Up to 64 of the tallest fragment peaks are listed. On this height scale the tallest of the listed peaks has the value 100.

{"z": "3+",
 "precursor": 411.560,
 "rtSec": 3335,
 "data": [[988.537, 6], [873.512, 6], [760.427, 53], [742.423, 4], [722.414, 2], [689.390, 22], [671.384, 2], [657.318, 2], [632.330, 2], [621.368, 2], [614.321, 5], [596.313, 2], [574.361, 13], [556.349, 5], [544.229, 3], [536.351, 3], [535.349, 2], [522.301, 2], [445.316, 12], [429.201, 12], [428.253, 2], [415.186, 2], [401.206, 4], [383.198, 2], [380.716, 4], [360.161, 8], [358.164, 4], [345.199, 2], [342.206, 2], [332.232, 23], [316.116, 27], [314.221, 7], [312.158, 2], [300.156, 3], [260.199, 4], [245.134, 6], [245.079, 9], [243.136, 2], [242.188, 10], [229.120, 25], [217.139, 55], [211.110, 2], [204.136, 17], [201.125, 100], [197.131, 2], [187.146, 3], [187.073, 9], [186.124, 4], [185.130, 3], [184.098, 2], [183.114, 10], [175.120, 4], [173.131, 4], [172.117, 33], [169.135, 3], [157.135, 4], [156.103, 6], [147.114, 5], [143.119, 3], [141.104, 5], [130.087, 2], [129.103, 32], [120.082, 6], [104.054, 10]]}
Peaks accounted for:
147.114 → y1
204.136 → y2
332.232 → y3
445.316 → y4
574.361 → y5
689.390 → y6
345.199 → y6++
760.427 → y7
380.716 → y7++
873.512 → y8
988.537 → y9
245.134 → b2
360.161 → b3
129.103 → y1-H2O
130.087 → y1-NH3
186.124 → y2-H2O
314.221 → y3-H2O
556.349 → y5-H2O
671.384 → y6-H2O
428.253 → y8-H2O++
217.139 → a2
157.135 → internal IA-CO
185.130 → internal IA
187.073 → internal AD
201.125 → internal LD-CO
229.120 → internal LD
242.188 → internal LK
243.136 → internal EL
245.079 → internal DE
300.156 → internal DIA
316.116 → internal ADE
342.206 → internal LDI
358.164 → internal DEL
415.186 → internal DIAD
429.201 → internal IADE
104.054 → Imm-M
Peptide call: MLDIADELKGK (prob. 99%)
Modified residues: none; Chemical formula: C53H93N13O18S; Theoretical neutral mass: 1231.6482 Da; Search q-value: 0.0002; Neutral mass: 1231.658 Da

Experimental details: The peptides come from proteins digested with trypsin. Peptides were fragmented with HCD and the spectra were recorded on Orbitrap Fusion Lumos.